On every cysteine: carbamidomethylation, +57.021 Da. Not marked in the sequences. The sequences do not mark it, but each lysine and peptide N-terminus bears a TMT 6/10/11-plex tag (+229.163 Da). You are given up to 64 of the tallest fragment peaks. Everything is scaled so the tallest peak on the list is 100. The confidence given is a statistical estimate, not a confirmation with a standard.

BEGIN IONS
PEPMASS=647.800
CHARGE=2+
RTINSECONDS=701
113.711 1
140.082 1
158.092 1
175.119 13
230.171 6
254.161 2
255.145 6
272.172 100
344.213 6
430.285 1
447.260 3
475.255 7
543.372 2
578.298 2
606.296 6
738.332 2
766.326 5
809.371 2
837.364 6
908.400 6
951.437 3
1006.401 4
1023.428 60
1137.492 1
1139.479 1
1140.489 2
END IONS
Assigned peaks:
m/z 175.119: y1 +R
m/z 272.172: y2 +P
m/z 344.213: b1 +N
m/z 475.255: b2 +M
m/z 606.296: b3 +M
m/z 766.326: b4 +C
m/z 837.364: b5 +A
m/z 908.400: b6 +A
m/z 1023.428: b7 +D
m/z 158.092: y1-NH3
m/z 254.161: y2-H2O
m/z 255.145: y2-NH3
m/z 1006.401: b7-NH3
m/z 447.260: a2
m/z 578.298: a3
m/z 738.332: a4
m/z 809.371: a5
m/z 230.171: intact tag
Candidate sequences:
* NMMCAADPR - 99%
PTMs: only the fixed ones; Calculated mass: 1293.5831 Da; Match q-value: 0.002; Species: Chlamydomonas reinhardtii; Measured neutral mass: 1293.585 Da; Stretches of unproven order: none

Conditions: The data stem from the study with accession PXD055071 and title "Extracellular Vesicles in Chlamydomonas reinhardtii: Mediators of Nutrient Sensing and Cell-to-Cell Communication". Biological source: Chlamydomonas reinhardtii. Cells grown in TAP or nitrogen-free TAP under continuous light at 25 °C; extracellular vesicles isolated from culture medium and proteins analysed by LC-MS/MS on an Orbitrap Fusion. Recorded for this sample: material: extracellular vesicles from culture medium. Peptides were produced with trypsin as the protease. Which instrument and fragmentation? Orbitrap Fusion and HCD.